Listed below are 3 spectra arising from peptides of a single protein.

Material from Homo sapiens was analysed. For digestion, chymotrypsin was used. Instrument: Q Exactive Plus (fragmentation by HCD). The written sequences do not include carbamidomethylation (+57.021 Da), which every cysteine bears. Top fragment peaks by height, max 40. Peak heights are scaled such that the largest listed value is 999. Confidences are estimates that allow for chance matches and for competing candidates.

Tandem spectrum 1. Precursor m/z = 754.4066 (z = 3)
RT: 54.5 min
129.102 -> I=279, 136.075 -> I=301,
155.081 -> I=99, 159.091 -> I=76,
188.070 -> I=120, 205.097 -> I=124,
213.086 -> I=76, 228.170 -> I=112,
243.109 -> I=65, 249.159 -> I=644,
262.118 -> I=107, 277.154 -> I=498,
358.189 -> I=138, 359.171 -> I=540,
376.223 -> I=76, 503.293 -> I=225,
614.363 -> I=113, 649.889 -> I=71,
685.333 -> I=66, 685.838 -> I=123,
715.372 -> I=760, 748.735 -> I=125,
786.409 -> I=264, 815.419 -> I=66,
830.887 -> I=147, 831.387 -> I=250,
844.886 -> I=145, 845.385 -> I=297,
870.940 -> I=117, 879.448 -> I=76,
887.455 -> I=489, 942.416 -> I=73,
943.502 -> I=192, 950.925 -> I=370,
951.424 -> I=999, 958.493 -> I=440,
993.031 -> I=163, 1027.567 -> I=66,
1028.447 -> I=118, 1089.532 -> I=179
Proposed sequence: YIVKQGKINQMATAPDSQRL, 0.99
Ions assigned:
129.102 -> I=279 "none", 136.075 -> I=301 "immonium Y",
155.081 -> I=99 "none", 159.091 -> I=76 "none",
188.070 -> I=120 "none", 205.097 -> I=124 "none",
213.086 -> I=76 "internal PD", 228.170 -> I=112 "internal VK",
243.109 -> I=65 "internal NQ", 249.159 -> I=644 "a2",
262.118 -> I=107 "none", 277.154 -> I=498 "b2",
358.189 -> I=138 "y6^2", 359.171 -> I=540 "none",
376.223 -> I=76 "b3", 503.293 -> I=225 "y4",
614.363 -> I=113 "b5-18", 649.889 -> I=71 "none",
685.333 -> I=66 "none", 685.838 -> I=123 "none",
715.372 -> I=760 "y6", 748.735 -> I=125 "p-17^3",
786.409 -> I=264 "y7", 815.419 -> I=66 "y15^2",
830.887 -> I=147 "none", 831.387 -> I=250 "none",
844.886 -> I=145 "none", 845.385 -> I=297 "none",
870.940 -> I=117 "y16-17^2", 879.448 -> I=76 "y16^2",
887.455 -> I=489 "y8", 942.416 -> I=73 "none",
943.502 -> I=192 "y17^2", 950.925 -> I=370 "none",
951.424 -> I=999 "none", 958.493 -> I=440 "y9",
993.031 -> I=163 "y18^2", 1027.567 -> I=66 "none",
1028.447 -> I=118 "none", 1089.532 -> I=179 "y10"

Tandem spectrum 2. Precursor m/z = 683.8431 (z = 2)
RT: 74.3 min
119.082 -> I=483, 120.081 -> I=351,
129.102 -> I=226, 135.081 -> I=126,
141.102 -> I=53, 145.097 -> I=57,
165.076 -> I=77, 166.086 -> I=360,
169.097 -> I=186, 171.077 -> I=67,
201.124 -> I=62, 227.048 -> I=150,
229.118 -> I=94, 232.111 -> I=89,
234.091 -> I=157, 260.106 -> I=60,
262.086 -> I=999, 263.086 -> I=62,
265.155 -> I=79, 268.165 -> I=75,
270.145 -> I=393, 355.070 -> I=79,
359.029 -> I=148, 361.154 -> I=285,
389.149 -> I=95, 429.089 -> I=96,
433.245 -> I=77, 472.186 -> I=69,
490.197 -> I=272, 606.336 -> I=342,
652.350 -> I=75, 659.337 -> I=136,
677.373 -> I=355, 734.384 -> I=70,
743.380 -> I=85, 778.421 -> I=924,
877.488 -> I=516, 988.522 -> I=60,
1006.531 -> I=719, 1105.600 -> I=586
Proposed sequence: TCVEVTAGNRLF, 0.99
Ions assigned:
119.082 -> I=483 "none", 120.081 -> I=351 "immonium F",
129.102 -> I=226 "none", 135.081 -> I=126 "none",
141.102 -> I=53 "none", 145.097 -> I=57 "none",
165.076 -> I=77 "none", 166.086 -> I=360 "y1",
169.097 -> I=186 "none", 171.077 -> I=67 "none",
201.124 -> I=62 "internal VT", 227.048 -> I=150 "none",
229.118 -> I=94 "internal VE", 232.111 -> I=89 "internal CV-28",
234.091 -> I=157 "a2", 260.106 -> I=60 "internal CV",
262.086 -> I=999 "b2", 263.086 -> I=62 "none",
265.155 -> I=79 "none", 268.165 -> I=75 "none",
270.145 -> I=393 "none", 355.070 -> I=79 "none",
359.029 -> I=148 "none", 361.154 -> I=285 "b3",
389.149 -> I=95 "internal CVE", 429.089 -> I=96 "none",
433.245 -> I=77 "none", 472.186 -> I=69 "b4-18",
490.197 -> I=272 "b4", 606.336 -> I=342 "y5",
652.350 -> I=75 "none", 659.337 -> I=136 "none",
677.373 -> I=355 "y6", 734.384 -> I=70 "none",
743.380 -> I=85 "none", 778.421 -> I=924 "y7",
877.488 -> I=516 "y8", 988.522 -> I=60 "y9-18",
1006.531 -> I=719 "y9", 1105.600 -> I=586 "y10"

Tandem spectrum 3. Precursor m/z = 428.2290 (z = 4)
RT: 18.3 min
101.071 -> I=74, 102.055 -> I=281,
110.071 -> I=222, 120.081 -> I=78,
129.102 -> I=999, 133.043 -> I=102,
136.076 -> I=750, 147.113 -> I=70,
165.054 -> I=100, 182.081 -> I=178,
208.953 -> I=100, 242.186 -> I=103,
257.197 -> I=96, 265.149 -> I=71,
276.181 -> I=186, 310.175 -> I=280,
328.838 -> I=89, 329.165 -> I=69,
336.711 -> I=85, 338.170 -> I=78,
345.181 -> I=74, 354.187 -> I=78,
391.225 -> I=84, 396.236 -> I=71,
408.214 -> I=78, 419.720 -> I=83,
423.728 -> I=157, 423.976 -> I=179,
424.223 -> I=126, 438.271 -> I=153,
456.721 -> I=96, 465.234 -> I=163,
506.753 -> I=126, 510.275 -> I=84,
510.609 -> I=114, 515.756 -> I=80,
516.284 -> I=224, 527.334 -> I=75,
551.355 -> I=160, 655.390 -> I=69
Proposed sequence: RKLEQCNTELKKY, 0.98
Ions assigned:
101.071 -> I=74 "immonium Q", 102.055 -> I=281 "immonium E",
110.071 -> I=222 "none", 120.081 -> I=78 "none",
129.102 -> I=999 "none", 133.043 -> I=102 "immonium C(cam)",
136.076 -> I=750 "immonium Y", 147.113 -> I=70 "none",
165.054 -> I=100 "none", 182.081 -> I=178 "y1",
208.953 -> I=100 "none", 242.186 -> I=103 "internal KL",
257.197 -> I=96 "internal KK", 265.149 -> I=71 "none",
276.181 -> I=186 "y4^2", 310.175 -> I=280 "y2",
328.838 -> I=89 "none", 329.165 -> I=69 "none",
336.711 -> I=85 "none", 338.170 -> I=78 "none",
345.181 -> I=74 "none", 354.187 -> I=78 "none",
391.225 -> I=84 "y6^2", 396.236 -> I=71 "none",
408.214 -> I=78 "b6^2", 419.720 -> I=83 "none",
423.728 -> I=157 "p-18^4", 423.976 -> I=179 "p-17^4",
424.223 -> I=126 "p-17^4 iso1", 438.271 -> I=153 "y3",
456.721 -> I=96 "b7-17^2", 465.234 -> I=163 "b7^2",
506.753 -> I=126 "b8-18^2", 510.275 -> I=84 "b12^3",
510.609 -> I=114 "b12^3 iso1", 515.756 -> I=80 "b8^2",
516.284 -> I=224 "none", 527.334 -> I=75 "b4",
551.355 -> I=160 "y4", 655.390 -> I=69 "b5"

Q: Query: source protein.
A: Structural maintenance of chromosomes protein 3 (SMC3, Q9UQE7).

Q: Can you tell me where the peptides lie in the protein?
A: YIVKQGKINQMATAPDSQRL (137-156), TCVEVTAGNRLF (548-559), RKLEQCNTELKKY (967-979).

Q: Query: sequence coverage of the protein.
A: 4% of the protein: 45 of 1217 residues.